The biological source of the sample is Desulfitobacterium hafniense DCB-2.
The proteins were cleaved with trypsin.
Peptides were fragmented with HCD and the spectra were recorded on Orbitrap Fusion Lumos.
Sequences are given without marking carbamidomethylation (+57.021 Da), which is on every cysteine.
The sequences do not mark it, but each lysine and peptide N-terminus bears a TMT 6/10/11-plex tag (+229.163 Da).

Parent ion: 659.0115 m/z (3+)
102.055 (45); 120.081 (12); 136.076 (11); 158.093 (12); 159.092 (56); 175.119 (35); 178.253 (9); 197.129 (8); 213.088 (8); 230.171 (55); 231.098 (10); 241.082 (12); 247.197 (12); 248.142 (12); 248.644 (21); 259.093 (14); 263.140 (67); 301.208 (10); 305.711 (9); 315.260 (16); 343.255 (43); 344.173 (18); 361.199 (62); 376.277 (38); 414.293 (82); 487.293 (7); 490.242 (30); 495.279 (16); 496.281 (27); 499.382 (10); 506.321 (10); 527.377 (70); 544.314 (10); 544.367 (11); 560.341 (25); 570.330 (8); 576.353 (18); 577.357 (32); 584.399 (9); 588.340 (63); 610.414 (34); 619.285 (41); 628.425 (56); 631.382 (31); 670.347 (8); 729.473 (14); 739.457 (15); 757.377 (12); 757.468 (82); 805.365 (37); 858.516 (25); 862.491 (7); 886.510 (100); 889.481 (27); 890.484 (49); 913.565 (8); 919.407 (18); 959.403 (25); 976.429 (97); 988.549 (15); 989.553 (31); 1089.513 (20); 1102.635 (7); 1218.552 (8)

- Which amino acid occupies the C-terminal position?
  Residue: arginine (R).

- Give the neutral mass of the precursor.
  From (m/z − 1.00728) × 3 we get 1974.013 Da.

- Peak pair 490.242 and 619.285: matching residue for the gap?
  The difference is 129.043, which corresponds to glutamate (E), residue mass 129.043.

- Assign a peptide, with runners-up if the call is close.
  LAITEELGNWEEWR
Chance of being right: 99%
Lower-ranked matches: none

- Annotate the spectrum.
  Imm-E (102.055); y1-NH3 (158.093); Imm-W (159.092); y1 (175.119); int(TE-H2O) (213.088); tag ion (230.171); int(TE) (231.098); int(EE-H2O) (241.082); int(EE) (259.093); a1 (315.260); b1 (343.255); y2-NH3 (344.173); y2 (361.199); b2 (414.293); y3 (490.242); a3 (499.382); b3 (527.377); b4-H2O (610.414); y4 (619.285); b4 (628.425); a5 (729.473); b5-H2O (739.457); b5 (757.468); y5 (805.365); a6 (858.516); b6 (886.510); y6 (919.407); y7-NH3 (959.403); y7 (976.429); y8 (1089.513); y9 (1218.552)